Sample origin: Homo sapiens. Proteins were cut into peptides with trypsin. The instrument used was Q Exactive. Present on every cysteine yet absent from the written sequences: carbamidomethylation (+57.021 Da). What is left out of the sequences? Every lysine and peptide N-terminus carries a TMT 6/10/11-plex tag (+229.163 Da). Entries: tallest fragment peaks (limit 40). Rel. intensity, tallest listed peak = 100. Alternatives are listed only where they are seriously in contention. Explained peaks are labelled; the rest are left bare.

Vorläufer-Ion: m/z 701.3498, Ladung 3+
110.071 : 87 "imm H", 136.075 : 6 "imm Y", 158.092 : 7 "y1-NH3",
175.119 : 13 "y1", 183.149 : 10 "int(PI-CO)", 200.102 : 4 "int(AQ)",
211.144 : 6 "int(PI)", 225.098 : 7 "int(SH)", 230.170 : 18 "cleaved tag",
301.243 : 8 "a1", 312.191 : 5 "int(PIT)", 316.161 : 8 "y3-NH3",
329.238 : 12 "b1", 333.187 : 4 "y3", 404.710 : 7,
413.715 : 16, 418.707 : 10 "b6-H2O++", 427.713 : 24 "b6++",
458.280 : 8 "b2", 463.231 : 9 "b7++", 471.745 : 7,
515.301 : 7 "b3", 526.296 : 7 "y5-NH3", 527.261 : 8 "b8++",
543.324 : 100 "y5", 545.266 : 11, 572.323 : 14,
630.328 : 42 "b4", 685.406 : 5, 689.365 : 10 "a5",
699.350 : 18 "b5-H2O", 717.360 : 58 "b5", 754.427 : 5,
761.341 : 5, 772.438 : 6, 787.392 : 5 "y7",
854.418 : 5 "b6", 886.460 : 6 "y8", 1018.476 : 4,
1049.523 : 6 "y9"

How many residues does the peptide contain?
The peptide has 17 residues.

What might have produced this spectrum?
VEGN[+0.9840]SHAQYVEDPITGR
Assignment confidence: 99%

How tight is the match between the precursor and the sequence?
Calc. m/z 701.3499, error -0.2 ppm.